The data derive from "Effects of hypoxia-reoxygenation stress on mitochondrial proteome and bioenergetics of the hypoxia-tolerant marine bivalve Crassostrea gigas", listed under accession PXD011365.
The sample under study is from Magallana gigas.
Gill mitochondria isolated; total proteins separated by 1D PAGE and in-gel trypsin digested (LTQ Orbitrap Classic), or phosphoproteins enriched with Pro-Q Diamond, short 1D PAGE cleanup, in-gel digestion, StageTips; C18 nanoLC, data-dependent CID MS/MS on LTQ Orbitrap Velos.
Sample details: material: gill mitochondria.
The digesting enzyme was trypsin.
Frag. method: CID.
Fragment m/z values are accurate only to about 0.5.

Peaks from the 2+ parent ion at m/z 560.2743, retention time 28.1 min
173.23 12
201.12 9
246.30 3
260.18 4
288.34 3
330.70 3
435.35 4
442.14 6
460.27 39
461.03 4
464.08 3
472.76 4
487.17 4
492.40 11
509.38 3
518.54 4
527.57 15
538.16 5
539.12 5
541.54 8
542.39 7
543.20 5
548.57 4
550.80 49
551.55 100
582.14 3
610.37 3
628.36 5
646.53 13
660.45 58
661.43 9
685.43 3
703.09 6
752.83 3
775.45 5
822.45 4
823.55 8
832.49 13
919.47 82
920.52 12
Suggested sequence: SISGDPAGPYR (near certain, 99%)
Mods: none | Elemental formula: C48H74N14O17
Fragment matches:
p-H2O++: 551.55
y9: 919.47
y6: 660.45
b5: 460.27
y8: 832.49
a2: 173.23
y9 iso1: 920.52
y4: 492.40
b2: 201.12
y6 iso1: 661.43
y7: 775.45
b7: 628.36
a3: 260.18
y3: 435.35
b3: 288.34
b8: 685.43
y6++: 330.70
b7-H2O: 610.37